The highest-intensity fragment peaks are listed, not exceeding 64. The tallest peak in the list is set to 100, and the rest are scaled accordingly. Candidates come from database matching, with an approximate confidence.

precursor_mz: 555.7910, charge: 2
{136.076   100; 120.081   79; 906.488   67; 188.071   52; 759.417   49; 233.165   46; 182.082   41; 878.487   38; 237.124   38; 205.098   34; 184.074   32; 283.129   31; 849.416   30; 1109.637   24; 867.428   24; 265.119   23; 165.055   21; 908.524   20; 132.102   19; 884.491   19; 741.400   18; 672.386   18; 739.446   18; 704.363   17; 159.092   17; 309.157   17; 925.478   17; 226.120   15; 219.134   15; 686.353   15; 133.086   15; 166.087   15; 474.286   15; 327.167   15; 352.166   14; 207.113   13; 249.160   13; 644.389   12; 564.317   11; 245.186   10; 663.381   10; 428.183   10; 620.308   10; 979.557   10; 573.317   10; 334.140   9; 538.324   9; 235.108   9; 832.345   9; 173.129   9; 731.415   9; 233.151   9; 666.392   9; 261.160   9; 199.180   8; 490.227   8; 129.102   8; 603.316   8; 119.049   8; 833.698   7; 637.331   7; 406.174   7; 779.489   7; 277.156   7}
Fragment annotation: y1 = 205.098; y2 = 352.166; y5 = 637.331; b5 = 573.317; b6 = 672.386; b7 = 759.417; b8 = 906.488; b7-H2O = 741.400; a6 = 644.389; a8 = 878.487; immonium F = 120.081; immonium Y = 136.076; immonium W = 159.092
Match: RYGPVVSFW
Confidence: 99%
Modifications: none; Elemental formula: C55H75N13O12; Theoretical neutral mass: 1109.5658 Da; Precursor error: +1.5 ppm; Taxon: Homo sapiens; Observed mass: 1109.567 Da; Residues whose order the peaks leave open: R1-P4

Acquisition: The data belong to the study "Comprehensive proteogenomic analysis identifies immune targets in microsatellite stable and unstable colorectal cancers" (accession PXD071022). The biological material was derived from Homo sapiens. Sample conditions: material: primary tumor tissue (colon); clinical group: mucinous adenocarcinoma; extract: HLA class I peptides (W6/32 immunoprecipitation). Measurement was carried out with no protease digestion. The experiment used Orbitrap Ascend as its mass spectrometer.